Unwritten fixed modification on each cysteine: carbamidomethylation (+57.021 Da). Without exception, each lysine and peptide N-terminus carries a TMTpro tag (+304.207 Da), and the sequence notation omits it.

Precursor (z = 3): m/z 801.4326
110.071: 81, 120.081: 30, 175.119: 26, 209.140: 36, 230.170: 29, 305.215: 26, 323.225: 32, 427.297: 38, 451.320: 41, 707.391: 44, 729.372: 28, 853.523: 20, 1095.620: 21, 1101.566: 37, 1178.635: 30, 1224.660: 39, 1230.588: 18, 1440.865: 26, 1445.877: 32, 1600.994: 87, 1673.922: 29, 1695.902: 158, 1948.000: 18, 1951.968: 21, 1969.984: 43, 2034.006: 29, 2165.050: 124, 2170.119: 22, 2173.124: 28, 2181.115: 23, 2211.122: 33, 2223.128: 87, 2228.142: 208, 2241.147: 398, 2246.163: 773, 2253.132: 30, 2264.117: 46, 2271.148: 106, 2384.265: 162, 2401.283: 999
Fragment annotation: no assignments
First choice: unidentified
Neutral mass: 2401.276 Da

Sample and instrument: The sample analysed here came from Rattus norvegicus. Recorded for this sample: material: hippocampus; time: young adult (8 weeks old at start); tmt mix: ethanol gavage and water gavage rats; fraction: 2. Proteolysis: trypsin. Instrument: Q Exactive HF.